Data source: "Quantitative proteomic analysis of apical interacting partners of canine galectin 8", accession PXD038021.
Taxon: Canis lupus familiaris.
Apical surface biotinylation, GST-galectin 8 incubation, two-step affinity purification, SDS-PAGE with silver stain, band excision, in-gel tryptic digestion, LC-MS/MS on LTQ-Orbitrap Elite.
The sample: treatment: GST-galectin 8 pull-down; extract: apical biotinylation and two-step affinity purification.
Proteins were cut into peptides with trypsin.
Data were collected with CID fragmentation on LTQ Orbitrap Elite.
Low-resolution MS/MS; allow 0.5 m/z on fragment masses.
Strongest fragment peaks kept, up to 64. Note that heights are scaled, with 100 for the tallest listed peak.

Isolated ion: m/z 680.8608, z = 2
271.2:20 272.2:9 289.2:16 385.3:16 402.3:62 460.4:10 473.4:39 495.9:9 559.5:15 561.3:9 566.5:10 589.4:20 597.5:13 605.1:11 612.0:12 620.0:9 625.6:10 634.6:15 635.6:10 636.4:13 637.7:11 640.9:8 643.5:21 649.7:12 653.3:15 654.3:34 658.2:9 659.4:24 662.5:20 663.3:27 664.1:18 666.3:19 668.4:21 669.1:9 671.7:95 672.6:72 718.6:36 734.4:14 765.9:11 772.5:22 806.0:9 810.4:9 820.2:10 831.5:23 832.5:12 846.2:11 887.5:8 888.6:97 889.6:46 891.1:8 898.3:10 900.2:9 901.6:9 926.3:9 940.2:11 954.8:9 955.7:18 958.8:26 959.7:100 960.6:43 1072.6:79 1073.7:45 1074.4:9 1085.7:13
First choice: C(cam)KLAGLEEALQ(deam)K
Reliability: confident
PTMs: carbamidomethylation on C1 and deamidation on Q11
Monoisotopic mass: 1359.7068 Da
Backbone bonds with an ion: 8 of 11
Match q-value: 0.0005
Source protein: Keratin 86 (KRT86, A0A8I3PVG1)
Residues: 385-396
Organism: Canis lupus
Precursor neutral mass: 1359.707 Da
Order taken from the database: C1-K2, A9-L10, Q11-K12
Identified fragments: 271.2 [b2-H2O+], 289.2 [b2+], 385.3 [b3-NH3+], 402.3 [b3+], 460.4 [y4+], 473.4 [b4+], 589.4 [y5+], 643.5 [b6+], 671.7 [prec-H2O++], 718.6 [y6+], 772.5 [b7+], 831.5 [y7+], 832.5 [y7+ iso1], 888.6 [y8+], 889.6 [y8+ iso1], 901.6 [b8+], 959.7 [y9+], 960.6 [y9+ iso1], 1072.6 [y10+], 1073.7 [y10+ iso1], 1085.7 [b10+]